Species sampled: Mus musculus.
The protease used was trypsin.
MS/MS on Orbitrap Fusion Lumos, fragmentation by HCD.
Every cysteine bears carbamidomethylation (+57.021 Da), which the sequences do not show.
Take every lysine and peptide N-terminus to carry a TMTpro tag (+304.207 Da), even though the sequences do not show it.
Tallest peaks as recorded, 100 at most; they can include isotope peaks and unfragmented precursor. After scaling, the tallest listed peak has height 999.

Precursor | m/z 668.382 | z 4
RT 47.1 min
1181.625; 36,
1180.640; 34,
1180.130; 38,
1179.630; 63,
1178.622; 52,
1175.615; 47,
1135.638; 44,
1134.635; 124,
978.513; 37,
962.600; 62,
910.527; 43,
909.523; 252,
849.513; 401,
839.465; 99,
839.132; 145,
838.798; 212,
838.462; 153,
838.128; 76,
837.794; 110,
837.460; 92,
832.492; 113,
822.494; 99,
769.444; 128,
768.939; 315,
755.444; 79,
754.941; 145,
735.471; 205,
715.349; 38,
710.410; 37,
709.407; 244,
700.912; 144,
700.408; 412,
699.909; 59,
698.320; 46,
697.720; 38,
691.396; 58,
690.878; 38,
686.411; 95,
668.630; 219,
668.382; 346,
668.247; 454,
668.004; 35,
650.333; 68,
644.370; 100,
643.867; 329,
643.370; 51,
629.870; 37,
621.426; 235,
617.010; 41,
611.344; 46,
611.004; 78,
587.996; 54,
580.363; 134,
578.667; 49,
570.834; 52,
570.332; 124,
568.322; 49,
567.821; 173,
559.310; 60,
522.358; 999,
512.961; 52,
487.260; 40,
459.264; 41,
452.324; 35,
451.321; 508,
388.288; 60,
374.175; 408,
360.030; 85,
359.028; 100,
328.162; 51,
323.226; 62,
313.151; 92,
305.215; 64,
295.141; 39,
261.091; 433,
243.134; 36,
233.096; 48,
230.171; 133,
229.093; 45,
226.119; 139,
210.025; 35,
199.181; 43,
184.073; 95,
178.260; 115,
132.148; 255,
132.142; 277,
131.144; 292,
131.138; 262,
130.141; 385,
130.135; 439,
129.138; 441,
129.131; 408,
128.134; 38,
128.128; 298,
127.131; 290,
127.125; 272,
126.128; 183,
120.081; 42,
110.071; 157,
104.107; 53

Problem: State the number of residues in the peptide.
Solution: 15 residues in total.

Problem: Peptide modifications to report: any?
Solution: The answer is no.

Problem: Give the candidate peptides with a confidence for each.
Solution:
#1 EGSKEFIHPQSIEEK (confident, 99%)

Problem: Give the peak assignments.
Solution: 451.32 is y1, 580.36 is y2, 709.41 is y3, 822.49 is y4, 909.52 is y5, 1134.64 is y7, 567.82 is y7++, 570.33 is b5++, 643.87 is b6++, 700.41 is b7++, 768.94 is b8++, 512.96 is b8+++, 588.00 is b10+++, 617.01 is b11+++, 697.72 is b13+++, 691.40 is y3-H2O, 559.31 is y7-NH3++, 668.38 is p++++, 295.14 is internal PQS-H2O, 313.15 is internal PQS, 110.07 is Imm-H, 120.08 is Imm-F, 305.22 is cleaved tag, 126.13 is reporter ion, 127.13 is reporter ion, 127.13 is reporter ion, 128.13 is reporter ion, 128.13 is reporter ion, 129.13 is reporter ion, 129.14 is reporter ion, 130.14 is reporter ion, 130.14 is reporter ion, 131.14 is reporter ion, 131.14 is reporter ion, 132.14 is reporter ion, 132.15 is reporter ion, 452.32 is y1 isotope, 568.32 is y7++ isotope, 570.83 is b5++ isotope, 644.37 is b6++ isotope, 668.63 is p++++ isotope, 700.91 is b7++ isotope, 710.41 is y3 isotope, 769.44 is b8++ isotope, 910.53 is y5 isotope, 1135.64 is y7 isotope

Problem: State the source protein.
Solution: Arginyl-tRNA--protein transferase 1 (Ate1, Q9Z2A5), residues 164 to 178.

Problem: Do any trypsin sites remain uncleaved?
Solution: 1; cleavage was missed after K4.

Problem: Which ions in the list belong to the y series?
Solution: y1, y2, y3, y4, y5 and y7.